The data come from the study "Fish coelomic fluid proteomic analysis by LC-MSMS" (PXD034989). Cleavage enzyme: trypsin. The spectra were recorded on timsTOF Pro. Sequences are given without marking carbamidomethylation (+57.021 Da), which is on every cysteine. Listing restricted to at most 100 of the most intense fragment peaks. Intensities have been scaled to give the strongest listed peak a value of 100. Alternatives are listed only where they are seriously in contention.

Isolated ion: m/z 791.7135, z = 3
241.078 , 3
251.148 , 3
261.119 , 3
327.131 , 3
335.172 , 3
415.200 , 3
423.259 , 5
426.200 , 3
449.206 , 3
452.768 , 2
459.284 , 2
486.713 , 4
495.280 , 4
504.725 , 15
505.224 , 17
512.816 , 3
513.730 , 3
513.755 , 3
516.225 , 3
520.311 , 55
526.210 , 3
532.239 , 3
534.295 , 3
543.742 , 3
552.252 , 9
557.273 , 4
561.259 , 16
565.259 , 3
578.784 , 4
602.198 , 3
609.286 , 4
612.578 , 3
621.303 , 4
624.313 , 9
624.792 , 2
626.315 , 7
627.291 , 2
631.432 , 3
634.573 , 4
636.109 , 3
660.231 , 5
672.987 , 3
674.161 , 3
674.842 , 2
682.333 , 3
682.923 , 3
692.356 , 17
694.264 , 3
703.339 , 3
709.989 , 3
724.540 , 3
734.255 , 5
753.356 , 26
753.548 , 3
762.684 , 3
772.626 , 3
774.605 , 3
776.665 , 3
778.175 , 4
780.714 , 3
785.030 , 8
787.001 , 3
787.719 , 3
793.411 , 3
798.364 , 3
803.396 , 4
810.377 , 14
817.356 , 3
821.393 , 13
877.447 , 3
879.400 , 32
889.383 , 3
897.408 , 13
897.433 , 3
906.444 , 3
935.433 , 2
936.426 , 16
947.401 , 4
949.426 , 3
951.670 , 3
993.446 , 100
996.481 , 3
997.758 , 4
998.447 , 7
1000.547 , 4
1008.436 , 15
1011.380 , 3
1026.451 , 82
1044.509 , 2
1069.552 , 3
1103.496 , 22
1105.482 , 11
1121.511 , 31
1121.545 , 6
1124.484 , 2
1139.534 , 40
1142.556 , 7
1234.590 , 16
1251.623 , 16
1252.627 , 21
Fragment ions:
y3+ +YLK: 423.259
y4+ +P: 520.311
y6+ +GD: 692.356
y7+ +E: 821.393
y8+ +D: 936.426
y9+ +G: 993.446
y10+ +Q: 1121.511
y10++: 561.259
y11+ +L: 1234.590
b2+ +HI: 251.148
b5+ +IME: 624.313
b6+ +E: 753.356
b7+ +G: 810.377
b8+ +S: 897.408
b8++: 449.206
b9+ +E: 1026.451
b9++: 513.730
b10+ +I: 1139.534
b11+ +L: 1252.627
y7-H2O+: 803.396
y10-H2O+: 1103.496
y10-H2O++: 552.252
y11-NH3++: 609.286
b8-H2O+: 879.400
b9-H2O+: 1008.436
b9-H2O++: 504.725
b12-NH3++: 682.333
b9-H2O++ M+1: 505.224
Best hit: HIIMEEGSEILQGDEGDPYLK, 0.99
Modified residues: none | Molecular formula: C103H161N25O37S | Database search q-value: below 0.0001 | Observed mass: 2372.119 Da